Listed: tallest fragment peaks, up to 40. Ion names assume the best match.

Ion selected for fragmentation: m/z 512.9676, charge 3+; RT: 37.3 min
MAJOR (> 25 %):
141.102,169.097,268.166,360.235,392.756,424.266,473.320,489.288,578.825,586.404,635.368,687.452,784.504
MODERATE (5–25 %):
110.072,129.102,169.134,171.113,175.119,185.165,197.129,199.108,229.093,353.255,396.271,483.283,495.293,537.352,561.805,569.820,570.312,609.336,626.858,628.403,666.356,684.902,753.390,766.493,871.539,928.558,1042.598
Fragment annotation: [(175.119, "y1"), (360.235, "y3"), (473.320, "y4"), (586.404, "y5"), (687.452, "y6"), (784.504, "y7"), (392.756, "y7^2+"), (871.539, "y8"), (928.558, "y9"), (1042.598, "y10"), (578.825, "y11^2+"), (635.368, "y12^2+"), (684.902, "y13^2+"), (489.288, "y14^3+"), (169.097, "b2"), (268.166, "b3"), (495.293, "b5"), (609.336, "b6"), (666.356, "b7"), (753.390, "b8"), (766.493, "y7-18"), (569.820, "y11-18^2+"), (570.312, "y11-17^2+"), (626.858, "y12-17^2+"), (141.102, "a2"), (169.134, "internal-PV-28"), (171.113, "internal-LG"), (197.129, "internal-PV"), (199.108, "internal-PT"), (229.093, "internal-NN")]
Likeliest peptide: APVINNGSPTILGKR
Estimated confidence: confident
Mods: none
Calculated monoisotopic mass: 1535.8784 Da
Precursor error: +1.7 ppm
Share of listed intensity explained: 85%
Bond coverage: 13 of 14
From protein: Metastasis-associated protein MTA1 (MTA1, Q13330)
Organism: Homo sapiens

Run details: Sampled organism(s): Homo sapiens. The fragmentation method was HCD.